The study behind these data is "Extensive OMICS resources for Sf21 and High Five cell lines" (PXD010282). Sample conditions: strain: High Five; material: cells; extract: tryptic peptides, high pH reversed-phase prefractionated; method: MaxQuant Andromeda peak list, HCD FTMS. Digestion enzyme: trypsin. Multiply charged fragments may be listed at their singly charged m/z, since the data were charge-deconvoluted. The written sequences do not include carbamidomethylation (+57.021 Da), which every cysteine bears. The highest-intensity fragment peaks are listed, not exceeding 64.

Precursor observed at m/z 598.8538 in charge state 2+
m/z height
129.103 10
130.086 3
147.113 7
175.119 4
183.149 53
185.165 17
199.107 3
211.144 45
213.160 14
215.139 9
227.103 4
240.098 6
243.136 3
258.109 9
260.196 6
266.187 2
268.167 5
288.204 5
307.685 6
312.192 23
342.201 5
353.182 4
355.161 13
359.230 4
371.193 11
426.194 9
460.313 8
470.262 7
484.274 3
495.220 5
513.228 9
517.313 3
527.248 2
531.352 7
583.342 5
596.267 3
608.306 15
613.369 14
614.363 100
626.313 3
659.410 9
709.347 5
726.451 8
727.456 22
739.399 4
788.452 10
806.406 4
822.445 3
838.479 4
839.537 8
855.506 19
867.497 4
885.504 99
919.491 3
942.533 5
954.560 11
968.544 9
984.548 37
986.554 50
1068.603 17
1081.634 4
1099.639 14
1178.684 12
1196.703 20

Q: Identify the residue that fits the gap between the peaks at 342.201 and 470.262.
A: The distance between the peaks is 128.061, which fits the residue mass of glutamine (Q), 128.059.

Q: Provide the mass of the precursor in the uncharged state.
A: The value is 1195.693 Da, the product of (m/z − 1.00728) and 2.

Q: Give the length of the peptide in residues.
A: 11 residues in total.

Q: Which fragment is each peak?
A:
y1 +R	175.119
y5	517.313
y6 +P	614.363
y6(2+)	307.685
y8 +QL	855.506
y9 +E	984.548
b2 +VL	213.160
b3 +E	342.201
b4 +Q	470.262
b5 +L	583.342
a2	185.165
precursor	1196.703
internal LPG	268.167
internal LEQ-18	353.182
internal LEQ	371.193
internal LEQL	484.274

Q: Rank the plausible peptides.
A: VLEQLPGTLAR
Confidence: 98%

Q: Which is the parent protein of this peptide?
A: SFRICE_029184 (SFRICE_029184, A0A2H1WZ86, Spodoptera frugiperda), residues 270 to 280 (other genes whose proteins hold it: 2).

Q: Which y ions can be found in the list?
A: y1, y5, y6, y8 and y9.

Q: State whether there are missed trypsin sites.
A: Count: 0.

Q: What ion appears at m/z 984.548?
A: Assignment for m/z 984.548: y9, i.e. the last 9 residues (EQLPGTLAR), charge 1+.